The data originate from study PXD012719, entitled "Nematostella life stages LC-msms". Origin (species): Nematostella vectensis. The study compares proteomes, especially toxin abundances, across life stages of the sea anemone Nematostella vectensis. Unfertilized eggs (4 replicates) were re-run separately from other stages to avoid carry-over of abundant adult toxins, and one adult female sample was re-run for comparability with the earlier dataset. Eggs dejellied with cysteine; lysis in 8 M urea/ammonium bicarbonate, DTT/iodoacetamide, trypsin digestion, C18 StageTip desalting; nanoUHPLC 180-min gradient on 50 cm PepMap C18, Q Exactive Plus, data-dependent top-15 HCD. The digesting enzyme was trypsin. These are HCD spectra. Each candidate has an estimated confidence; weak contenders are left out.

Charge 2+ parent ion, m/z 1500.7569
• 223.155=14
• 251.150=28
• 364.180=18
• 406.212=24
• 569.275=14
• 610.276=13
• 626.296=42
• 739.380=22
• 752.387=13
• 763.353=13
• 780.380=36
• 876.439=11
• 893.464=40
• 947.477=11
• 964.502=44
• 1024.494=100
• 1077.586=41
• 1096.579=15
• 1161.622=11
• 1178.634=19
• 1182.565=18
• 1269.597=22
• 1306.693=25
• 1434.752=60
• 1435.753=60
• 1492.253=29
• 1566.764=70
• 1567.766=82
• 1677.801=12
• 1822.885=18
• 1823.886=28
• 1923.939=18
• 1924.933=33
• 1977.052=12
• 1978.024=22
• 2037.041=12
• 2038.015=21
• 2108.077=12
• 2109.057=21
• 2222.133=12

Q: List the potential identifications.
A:
1. HLMNNGLLALTGAQPSLSGTPGMLGYGMAK [99%]

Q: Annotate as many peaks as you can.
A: y4 = 406.212, y5 = 569.275, y6 = 626.296, y7 = 739.380, y10 = 1024.494, y12 = 1182.565, y13 = 1269.597, y16 = 1566.764, y19 = 1822.885, y20 = 1923.939, b2 = 251.150, b5 = 610.276, b7 = 780.380, b8 = 893.464, b9 = 964.502, b10 = 1077.586, b11 = 1178.634, b13 = 1306.693, b14 = 1434.752, y17-NH3 = 1677.801, b3-H2O = 364.180, b7-NH3 = 763.353, b8-NH3 = 876.439, b9-NH3 = 947.477, a2 = 223.155, a7 = 752.387, parent-NH3(2+) = 1492.253, b14 isotope = 1435.753, y16 isotope = 1567.766, y19 isotope = 1823.886, y20 isotope = 1924.933

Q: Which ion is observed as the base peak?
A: m/z 1024.494 is assigned as y10, that is, the last 10 residues (PGMLGYGMAK), charge 1+.

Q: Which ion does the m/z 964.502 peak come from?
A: m/z 964.502 is labelled b9, which refers to the first 9 residues (HLMNNGLLA), charge 1+.

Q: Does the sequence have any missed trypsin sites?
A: It has none.

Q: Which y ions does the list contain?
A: y4, y5, y6, y7, y10, y12, y13, y16, y19 and y20.